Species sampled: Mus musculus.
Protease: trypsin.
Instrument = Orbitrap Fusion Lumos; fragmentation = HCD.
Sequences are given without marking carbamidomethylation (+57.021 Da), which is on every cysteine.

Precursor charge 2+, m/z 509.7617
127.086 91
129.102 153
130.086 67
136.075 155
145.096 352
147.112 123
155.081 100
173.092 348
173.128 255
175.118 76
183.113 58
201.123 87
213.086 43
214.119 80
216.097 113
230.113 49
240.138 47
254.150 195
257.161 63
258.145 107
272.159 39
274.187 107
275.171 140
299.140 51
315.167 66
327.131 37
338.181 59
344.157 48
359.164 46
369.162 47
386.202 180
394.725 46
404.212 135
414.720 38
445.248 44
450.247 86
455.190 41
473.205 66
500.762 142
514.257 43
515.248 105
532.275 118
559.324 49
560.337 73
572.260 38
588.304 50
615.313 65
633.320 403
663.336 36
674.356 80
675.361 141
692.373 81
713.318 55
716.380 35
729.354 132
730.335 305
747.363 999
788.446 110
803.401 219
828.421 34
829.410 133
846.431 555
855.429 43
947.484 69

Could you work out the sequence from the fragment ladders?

Charge 2+ and m/z 509.7617 put the neutral mass of the precursor at 1017.509 Da.

y series from the C-terminal end, starting value H2O + H+ (19.018):
y1 147.112: +128.094 = K
y2 275.171: +128.059 = Q
y3 404.212: +129.041 = E
y4 532.275: +128.063 = Q
y5 633.320: +101.045 = T
y6 747.363: +114.043 = N
y7 846.431: +99.068 = V
y8 947.484: +101.053 = T
Interval from the last y ion to the full peptide (MH+): 71.03 = A

b-ion ladder, read starting at the N-terminus, from a single proton (1.007):
b2 173.092: +172.085 = a gap, perhaps A + T
b3 272.159: +99.067 = V
b4 386.202: +114.043 = N
b6 615.313: +229.111 = a gap, perhaps Q + T
From the end of the b ladder to the whole peptide (MH+, less water): 385.19 = an unread stretch

The matching peptide is ATVNTQEQK; 1017.509 Da is its calculated mass.

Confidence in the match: near certain, 99%
What each peak is: [(147.112, "y1"), (275.171, "y2"), (404.212, "y3"), (532.275, "y4"), (633.320, "y5"), (747.363, "y6"), (846.431, "y7"), (947.484, "y8"), (173.092, "b2"), (272.159, "b3"), (386.202, "b4"), (615.313, "b6"), (129.102, "y1-H2O"), (130.086, "y1-NH3"), (257.161, "y2-H2O"), (258.145, "y2-NH3"), (514.257, "y4-H2O"), (515.248, "y4-NH3"), (729.354, "y6-H2O"), (730.335, "y6-NH3"), (828.421, "y7-H2O"), (829.410, "y7-NH3"), (414.720, "y7-H2O^2"), (155.081, "b2-H2O"), (254.150, "b3-H2O"), (145.096, "a2"), (500.762, "parent-H2O^2"), (173.128, "int. TV-CO"), (183.113, "int. TV-H2O"), (201.123, "int. TV"), (214.119, "int. VN"), (216.097, "int. NT"), (230.113, "int. TQ"), (315.167, "int. TVN"), (344.157, "int. NTQ")]